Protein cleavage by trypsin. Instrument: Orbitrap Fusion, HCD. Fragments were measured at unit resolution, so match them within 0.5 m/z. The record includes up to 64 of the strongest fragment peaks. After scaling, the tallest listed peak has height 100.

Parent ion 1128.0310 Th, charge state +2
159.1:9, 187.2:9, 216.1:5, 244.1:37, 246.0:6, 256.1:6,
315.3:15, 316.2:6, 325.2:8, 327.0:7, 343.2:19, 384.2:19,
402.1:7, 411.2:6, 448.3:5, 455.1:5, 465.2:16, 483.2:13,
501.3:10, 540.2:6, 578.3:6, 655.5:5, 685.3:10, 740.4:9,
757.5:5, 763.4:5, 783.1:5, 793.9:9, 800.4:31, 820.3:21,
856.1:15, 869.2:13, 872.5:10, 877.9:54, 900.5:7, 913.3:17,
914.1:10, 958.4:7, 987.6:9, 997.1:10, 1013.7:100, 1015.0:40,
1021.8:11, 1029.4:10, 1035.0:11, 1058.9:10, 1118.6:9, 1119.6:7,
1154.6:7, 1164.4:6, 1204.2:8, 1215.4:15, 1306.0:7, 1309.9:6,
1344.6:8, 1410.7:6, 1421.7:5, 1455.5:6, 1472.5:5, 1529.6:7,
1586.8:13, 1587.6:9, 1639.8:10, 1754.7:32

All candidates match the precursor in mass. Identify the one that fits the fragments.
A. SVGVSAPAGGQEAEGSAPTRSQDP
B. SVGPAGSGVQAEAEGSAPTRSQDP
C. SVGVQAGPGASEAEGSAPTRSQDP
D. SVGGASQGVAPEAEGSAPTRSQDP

It is A, SVGVSAPAGGQEAEGSAPTRSQDP.

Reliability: very high
Interpreted peaks: y18++ 877.9, b3 244.1, y18 1754.7, y7 800.4, b4 343.2, y19++ 913.3, y12 1215.4, a4 315.3, y18-H2O++ 869.2, b6-H2O 483.2, y16 1586.8, y22++ 1035.0, y17-H2O 1639.8, b6 501.3, y6-H2O 685.3, y16++ 793.9, b2 187.2, a2 159.1, y13 1344.6, b4-H2O 325.2, a5 402.1, y15 1529.6, y9 958.4, a3 216.1, y14 1472.5